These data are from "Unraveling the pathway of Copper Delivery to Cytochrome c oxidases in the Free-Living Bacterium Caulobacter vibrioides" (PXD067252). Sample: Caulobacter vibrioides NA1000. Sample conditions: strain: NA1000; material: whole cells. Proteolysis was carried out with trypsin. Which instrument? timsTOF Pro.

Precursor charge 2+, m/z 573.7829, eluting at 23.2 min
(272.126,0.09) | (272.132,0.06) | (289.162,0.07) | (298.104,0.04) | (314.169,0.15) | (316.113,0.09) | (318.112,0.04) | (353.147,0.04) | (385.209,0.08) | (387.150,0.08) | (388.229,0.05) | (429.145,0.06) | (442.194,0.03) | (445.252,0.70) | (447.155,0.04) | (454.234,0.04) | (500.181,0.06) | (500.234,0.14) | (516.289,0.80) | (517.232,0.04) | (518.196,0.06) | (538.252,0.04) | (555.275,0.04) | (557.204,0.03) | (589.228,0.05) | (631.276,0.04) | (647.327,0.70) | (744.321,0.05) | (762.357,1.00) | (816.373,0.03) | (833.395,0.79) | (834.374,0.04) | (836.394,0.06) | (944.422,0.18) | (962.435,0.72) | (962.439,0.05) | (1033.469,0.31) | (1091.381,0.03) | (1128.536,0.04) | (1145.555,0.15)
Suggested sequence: LAEADMAGVNR
Estimated confidence: 99%
Chemical formula: C46H79N15O17S | Calculated mass: 1145.5499 Da | Precursor error: +1.2 ppm | Matched intensity: 88% | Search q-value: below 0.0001 | From protein: Octaprenyl diphosphate synthase (CCNA_02198, A0A0H3C986) | Position in protein: 21-31 | Taxon: Caulobacter vibrioides | Order taken from the database: N10-R11
Identified fragments:
- 272.13: int AEA
- 272.13: y2-NH3
- 289.16: y2
- 298.10: int EAD-H2O
- 314.17: b3
- 316.11: int EAD
- 318.11: int ADM
- 385.21: b4
- 387.15: int AEAD
- 388.23: y3
- 445.25: y4
- 447.16: int EADM
- 500.23: b5
- 516.29: y5
- 517.23: y10²⁺
- 631.28: b6
- 647.33: y6
- 762.36: y7
- 816.37: y8-NH3
- 833.40: y8
- 944.42: y9-H2O
- 962.44: y9
- 1033.47: y10